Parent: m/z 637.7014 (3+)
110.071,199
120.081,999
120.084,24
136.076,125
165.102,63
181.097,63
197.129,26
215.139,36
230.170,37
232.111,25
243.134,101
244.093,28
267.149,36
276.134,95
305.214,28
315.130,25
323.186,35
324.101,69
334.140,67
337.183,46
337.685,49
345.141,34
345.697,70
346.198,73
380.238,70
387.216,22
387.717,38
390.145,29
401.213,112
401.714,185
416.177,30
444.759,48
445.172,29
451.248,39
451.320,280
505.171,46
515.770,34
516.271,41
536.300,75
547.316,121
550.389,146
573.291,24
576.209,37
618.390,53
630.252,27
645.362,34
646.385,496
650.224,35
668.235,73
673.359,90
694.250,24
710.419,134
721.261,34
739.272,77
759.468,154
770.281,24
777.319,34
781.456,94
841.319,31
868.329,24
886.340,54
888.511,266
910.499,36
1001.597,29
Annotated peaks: [(305.214, "whole tag"), (451.320, "y1+"), (547.316, "b3+"), (550.389, "y2+"), (618.390, "a4+"), (646.385, "b4+"), (710.419, "y3+"), (759.468, "b5+"), (781.456, "y4+"), (888.511, "b6+"), (910.499, "y5+"), (1001.597, "b7+")]
ID: [+304.2071]-NAGVIELEAC[+57.0215]VK[+304.2071] [99%]
Modified residues: a TMTpro tag on the N-terminus, carbamidomethylation on C10 and a TMTpro tag on K12
Chemical formula: C71[13C]14H145N17[15N]4O25S
Theoretical neutral mass: 1910.0792 Da
Precursor error: +1.6 ppm
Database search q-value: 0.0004
Source protein: Trafficking protein particle complex subunit 9 (Trappc9, Q3U0M1)
Residues whose order the peaks leave open: N1-G3

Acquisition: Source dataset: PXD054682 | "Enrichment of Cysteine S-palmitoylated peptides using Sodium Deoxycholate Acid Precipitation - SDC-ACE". Species in the dataset: Acyrthosiphon pisum and Mus musculus. Sample details: material: tissue membrane protein fraction (pooled TMT mix of six tissues); tmt channels: kidney, heart, brain, liver, brown adipose tissue, white adipose tissue (2 replicates each), tissue mixture; extract: SDC-ACE enriched de-palmitoylated peptides; method: TMTpro labelling, high pH RP fractionation, Orbitrap Exploris 480, HCD; fraction: high pH fraction 04. Cleaved with trypsin. Method used for fragmentation: HCD.